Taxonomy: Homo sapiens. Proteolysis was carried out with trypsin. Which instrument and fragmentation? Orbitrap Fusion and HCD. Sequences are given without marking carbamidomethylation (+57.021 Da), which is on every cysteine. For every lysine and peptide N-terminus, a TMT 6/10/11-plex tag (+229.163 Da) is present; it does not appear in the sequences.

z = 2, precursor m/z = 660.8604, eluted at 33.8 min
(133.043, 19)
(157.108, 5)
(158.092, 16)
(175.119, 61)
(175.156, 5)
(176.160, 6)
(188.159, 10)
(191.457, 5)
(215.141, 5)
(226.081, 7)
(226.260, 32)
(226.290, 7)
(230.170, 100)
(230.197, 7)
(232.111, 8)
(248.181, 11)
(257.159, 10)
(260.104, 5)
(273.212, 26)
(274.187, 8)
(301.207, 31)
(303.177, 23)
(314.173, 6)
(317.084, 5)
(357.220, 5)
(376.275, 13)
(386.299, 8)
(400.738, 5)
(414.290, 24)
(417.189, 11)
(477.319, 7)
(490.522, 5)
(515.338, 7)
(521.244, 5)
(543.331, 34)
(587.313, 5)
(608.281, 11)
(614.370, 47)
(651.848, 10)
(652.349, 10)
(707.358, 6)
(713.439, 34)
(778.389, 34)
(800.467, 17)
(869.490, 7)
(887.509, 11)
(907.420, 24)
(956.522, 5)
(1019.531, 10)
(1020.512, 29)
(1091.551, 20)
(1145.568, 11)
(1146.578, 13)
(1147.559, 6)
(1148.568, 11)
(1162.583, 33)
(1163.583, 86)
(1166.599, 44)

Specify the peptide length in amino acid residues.
Residue count: 10.

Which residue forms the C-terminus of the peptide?
Arginine, written R.

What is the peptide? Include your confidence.
ALEAVSSCVR, almost certain, 99%

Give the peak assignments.
133.043 is imm. C(cam); 157.108 is y1-H2O; 158.092 is y1-NH3; 175.119 is y1; 230.170 is intact tag; 232.111 is internal-CV-CO; 257.159 is y2-NH3; 260.104 is internal-CV; 273.212 is a1; 274.187 is y2; 301.207 is b1; 314.173 is internal-LEA; 386.299 is a2; 414.290 is b2; 417.189 is y3-NH3; 515.338 is a3; 521.244 is y4; 543.331 is b3; 608.281 is y5; 614.370 is b4; 651.848 is prec-H2O++; 652.349 is prec-NH3++; 707.358 is y6; 713.439 is b5; 778.389 is y7; 800.467 is b6; 869.490 is b7-H2O; 887.509 is b7; 907.420 is y8; 1020.512 is y9